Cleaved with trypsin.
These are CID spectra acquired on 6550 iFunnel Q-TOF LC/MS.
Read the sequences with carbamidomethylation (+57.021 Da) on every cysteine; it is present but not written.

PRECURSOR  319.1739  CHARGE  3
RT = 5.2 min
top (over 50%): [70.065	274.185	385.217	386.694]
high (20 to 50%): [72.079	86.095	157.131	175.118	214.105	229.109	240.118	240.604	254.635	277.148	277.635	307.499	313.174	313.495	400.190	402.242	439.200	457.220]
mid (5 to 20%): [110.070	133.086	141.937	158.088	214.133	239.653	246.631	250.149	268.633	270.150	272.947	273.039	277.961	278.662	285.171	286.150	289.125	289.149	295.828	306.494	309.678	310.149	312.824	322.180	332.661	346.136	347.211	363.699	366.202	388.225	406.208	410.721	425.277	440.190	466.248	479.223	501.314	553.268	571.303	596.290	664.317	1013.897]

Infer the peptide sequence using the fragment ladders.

Precursor (3+) at m/z 319.1739: neutral mass 954.500 Da.

y series, C-terminal end first, starting from the mass of water plus a proton (19.018):
y1 175.118: +156.100 = R
y2 274.185: +99.067 = V
y3 402.242: +128.057 = Q
Last y -> MH+ (whole peptide): 553.27 = a stretch that the mass alone does not identify

Here is the b series, read from the N-terminus and starting from a proton (1.007):
b2 214.133: +213.126 = maybe G + R, or N + V; order not shown
b3 285.171: +71.038 = A
b4 400.190: +115.019 = D
b5 457.220: +57.030 = G

Joining the ladders at b 457.220 and y 402.242: 97.05 = P

Sequence with mass gaps: <213.126>ADGPQVR.

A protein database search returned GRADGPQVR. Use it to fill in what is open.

213.126 = GR (calculated 213.123)
Peptide mass: 954.500 Da (calculated).

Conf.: secure
Fragment annotation: {"175.118": "y1", "274.185": "y2", "402.242": "y3", "250.149": "y4^2", "278.662": "y5^2", "214.133": "b2", "285.171": "b3", "400.190": "b4", "457.220": "b5", "229.109": "b5^2", "277.635": "b6^2", "158.088": "y1-NH3", "385.217": "y3-NH3", "270.150": "y5-NH3^2", "439.200": "b5-H2O", "440.190": "b5-NH3", "268.633": "b6-H2O^2", "664.317": "b7-H2O", "332.661": "b7-H2O^2", "313.174": "p-H2O^3", "313.495": "p-NH3^3", "70.065": "Imm-P", "72.079": "Imm-V"}